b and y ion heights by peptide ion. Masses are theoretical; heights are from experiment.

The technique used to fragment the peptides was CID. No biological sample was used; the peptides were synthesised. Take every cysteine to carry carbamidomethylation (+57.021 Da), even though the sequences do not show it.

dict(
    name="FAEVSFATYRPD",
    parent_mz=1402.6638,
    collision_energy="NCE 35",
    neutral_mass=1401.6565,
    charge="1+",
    peaks={447.2238: (1, "b4"), 534.2559: (3, "b5"), 651.3097: (6, "y5"), 681.3243: (4, "b6"), 722.3468: (6, "y6"), 752.3614: (8, "b7"), 853.4091: (3, "b8"), 869.4152: (12, "y7"), 956.4472: (13, "y8"), 1016.4724: (4, "b9"), 1055.5156: (100, "y9"), 1172.5735: (99, "b10"), 1184.5582: (8, "y10"), 1255.5953: (8, "y11"), 1269.6262: (30, "b11")}
)

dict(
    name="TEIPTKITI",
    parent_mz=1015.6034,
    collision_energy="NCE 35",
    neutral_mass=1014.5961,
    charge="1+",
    peaks={441.2344: (1, "b4"), 474.3286: (5, "y4"), 542.2820: (2, "b5"), 670.3770: (12, "b6"), 672.4291: (58, "y6"), 783.4611: (100, "b7"), 785.5131: (31, "y7"), 884.5088: (31, "b8")}
)

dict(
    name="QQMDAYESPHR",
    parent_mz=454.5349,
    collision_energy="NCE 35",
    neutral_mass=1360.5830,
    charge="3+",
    peaks={156.5926: (6, "y2^2+"), 175.1190: (6, "y1"), 205.1190: (6, "y3^2+"), 248.6350: (21, "y4^2+"), 257.1244: (3, "b2"), 312.1779: (6, "y2"), 313.1562: (15, "y5^2+"), 394.6879: (33, "y6^2+"), 409.2306: (27, "y3"), 430.2065: (27, "y7^2+"), 487.7200: (48, "y8^2+"), 496.2627: (33, "y4"), 553.2402: (100, "y9^2+"), 574.2289: (15, "b5"), 617.2695: (6, "y10^2+"), 625.3052: (21, "y5"), 737.2923: (6, "b6")}
)

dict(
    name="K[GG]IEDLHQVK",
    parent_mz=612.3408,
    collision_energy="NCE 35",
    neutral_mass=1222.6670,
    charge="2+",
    peaks={246.1812: (9, "y2"), 356.2292: (32, "b2"), 357.1951: (16, "b5^2+"), 374.2398: (12, "y3"), 425.7245: (1, "b6^2+"), 434.7298: (3, "y7^2+"), 485.2718: (18, "b3"), 489.7538: (20, "b7^2+"), 491.2718: (5, "y8^2+"), 511.2987: (29, "y4"), 539.2880: (27, "b8^2+"), 600.2988: (27, "b4"), 624.3828: (23, "y5"), 713.3828: (16, "b5"), 739.4097: (30, "y6"), 850.4418: (32, "b6"), 868.4523: (100, "y7"), 978.5003: (19, "b7"), 981.5364: (9, "y8"), 1077.5687: (27, "b8")}
)

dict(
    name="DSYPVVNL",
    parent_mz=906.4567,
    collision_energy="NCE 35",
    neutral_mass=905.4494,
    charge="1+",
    peaks={345.2133: (4, "y3"), 463.1823: (4, "b4"), 541.3344: (100, "y5"), 562.2507: (15, "b5"), 661.3192: (59, "b6"), 704.3978: (18, "y6"), 775.3621: (25, "b7")}
)

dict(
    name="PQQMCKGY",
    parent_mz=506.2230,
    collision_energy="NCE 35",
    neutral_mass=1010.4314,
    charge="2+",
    peaks={182.0812: (22, "y1"), 226.1186: (51, "b2"), 239.1026: (19, "y2"), 329.6380: (13, "y5^2+"), 354.1772: (28, "b3"), 367.1976: (18, "y3"), 387.1753: (4, "b6^2+"), 393.6673: (12, "y6^2+"), 415.6860: (57, "b7^2+"), 457.6966: (7, "y7^2+"), 485.2177: (77, "b4"), 527.2283: (100, "y4"), 645.2484: (27, "b5"), 658.2687: (45, "y5"), 773.3433: (31, "b6"), 786.3273: (79, "y6"), 830.3647: (32, "b7"), 914.3859: (8, "y7")}
)

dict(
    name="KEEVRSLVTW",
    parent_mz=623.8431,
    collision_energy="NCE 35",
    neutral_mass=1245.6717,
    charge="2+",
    peaks={205.0972: (13, "y1"), 258.1448: (3, "b2"), 306.1448: (51, "y2"), 387.1874: (5, "b3"), 405.2133: (4, "y3"), 421.7402: (4, "b7^2+"), 471.2744: (27, "b8^2+"), 486.2558: (4, "b4"), 495.2744: (2, "y8^2+"), 518.2973: (1, "y4"), 521.7982: (100, "b9^2+"), 605.3293: (17, "y5"), 642.3569: (8, "b5"), 729.3890: (3, "b6"), 761.4304: (11, "y6"), 842.4730: (20, "b7"), 860.4988: (20, "y7"), 941.5414: (78, "b8"), 989.5414: (29, "y8"), 1042.5891: (17, "b9"), 1118.5841: (52, "y9")}
)

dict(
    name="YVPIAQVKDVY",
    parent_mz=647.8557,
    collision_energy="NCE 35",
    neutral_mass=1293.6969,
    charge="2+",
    peaks={263.1390: (5, "b2"), 507.7846: (6, "b9^2+"), 516.7899: (100, "y9^2+"), 524.2715: (3, "y4"), 544.3130: (7, "b5"), 557.3188: (15, "b10^2+"), 623.3399: (5, "y5"), 672.3715: (2, "b6"), 751.3985: (3, "y6"), 771.4399: (3, "b7"), 822.4356: (6, "y7"), 899.5349: (4, "b8"), 1014.5618: (5, "b9"), 1032.5724: (27, "y9"), 1113.6302: (9, "b10")}
)

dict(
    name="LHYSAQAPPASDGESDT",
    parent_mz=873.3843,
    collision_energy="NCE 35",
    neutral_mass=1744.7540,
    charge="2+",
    peaks={322.1245: (3, "y3"), 451.1671: (1, "y4"), 501.2456: (1, "b4"), 508.1885: (13, "y5"), 562.2802: (4, "b11^2+"), 572.2827: (2, "b5"), 619.7936: (9, "b12^2+"), 623.2155: (8, "y6"), 648.3044: (3, "b13^2+"), 700.3413: (2, "b6"), 710.2475: (40, "y7"), 712.8257: (32, "b14^2+"), 756.3417: (22, "b15^2+"), 771.3784: (26, "b7"), 781.2846: (15, "y8"), 813.8552: (100, "b16^2+"), 878.3374: (3, "y9"), 965.4839: (8, "b9"), 975.3901: (18, "y10"), 1036.5210: (54, "b10"), 1046.4272: (6, "y11"), 1123.5531: (20, "b11"), 1238.5801: (35, "b12"), 1245.5229: (2, "y13"), 1295.6014: (1, "b13"), 1424.6440: (9, "b14"), 1495.6183: (1, "y15")}
)

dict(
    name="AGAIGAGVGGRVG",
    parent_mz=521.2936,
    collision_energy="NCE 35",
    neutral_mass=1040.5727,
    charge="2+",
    peaks={175.1077: (1, "y2"), 200.1030: (3, "b3"), 272.6637: (2, "y6^2+"), 313.1870: (6, "b4"), 331.2088: (3, "y3"), 365.2037: (1, "y9^2+"), 370.2085: (4, "b5"), 388.2303: (8, "y4"), 421.7458: (4, "y10^2+"), 434.2434: (21, "b11^2+"), 441.2456: (12, "b6"), 445.2518: (30, "y5"), 457.2643: (3, "y11^2+"), 483.7776: (48, "b12^2+"), 485.7751: (100, "y12^2+"), 498.2671: (6, "b7"), 544.3202: (6, "y6"), 597.3355: (12, "b8"), 601.3416: (24, "y7"), 654.3569: (8, "b9"), 672.3787: (9, "y8"), 711.3784: (1, "b10"), 729.4002: (30, "y9"), 867.4796: (6, "b11")}
)